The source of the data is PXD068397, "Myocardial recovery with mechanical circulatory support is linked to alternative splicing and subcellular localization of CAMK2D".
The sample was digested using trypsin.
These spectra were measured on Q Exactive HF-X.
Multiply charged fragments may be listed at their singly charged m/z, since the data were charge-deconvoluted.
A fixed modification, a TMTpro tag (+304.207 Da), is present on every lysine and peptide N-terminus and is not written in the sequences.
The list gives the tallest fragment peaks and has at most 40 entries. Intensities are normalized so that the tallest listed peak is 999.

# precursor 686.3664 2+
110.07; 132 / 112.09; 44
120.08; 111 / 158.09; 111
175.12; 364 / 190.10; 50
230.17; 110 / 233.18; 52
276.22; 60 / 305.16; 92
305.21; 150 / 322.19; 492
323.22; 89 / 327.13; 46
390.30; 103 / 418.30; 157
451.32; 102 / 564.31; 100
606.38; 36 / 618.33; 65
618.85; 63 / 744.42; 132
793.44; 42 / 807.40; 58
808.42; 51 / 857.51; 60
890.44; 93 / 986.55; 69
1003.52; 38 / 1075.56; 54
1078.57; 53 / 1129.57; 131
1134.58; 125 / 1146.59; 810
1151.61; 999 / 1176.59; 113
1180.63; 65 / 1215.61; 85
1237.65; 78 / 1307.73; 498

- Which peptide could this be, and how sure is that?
  LM[Oxidation]NEIEFR (99%)

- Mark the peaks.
  y1 = 175.12, y2 = 322.19, y4 = 564.31, y6 = 807.40, b1 = 418.30, b4 = 808.42, y1-NH3 = 158.09, y2-NH3 = 305.16, y7-CH4SO = 890.44, b4-CH4SO = 744.42, b5-CH4SO = 857.51, b6-CH4SO = 986.55, a1 = 390.30, immonium R-NH3 = 112.09, immonium F = 120.08, intact tag = 305.21

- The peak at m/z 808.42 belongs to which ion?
  m/z: 808.42 | Ion: b4 | Description: the first 4 residues (LMNE), charge 1+

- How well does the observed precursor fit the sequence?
  -0.5 ppm, based on a calculated m/z of 686.3667.

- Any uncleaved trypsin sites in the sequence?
  None present.

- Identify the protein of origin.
  Myopalladin (MYPN, Q86TC9), residues 912 to 919.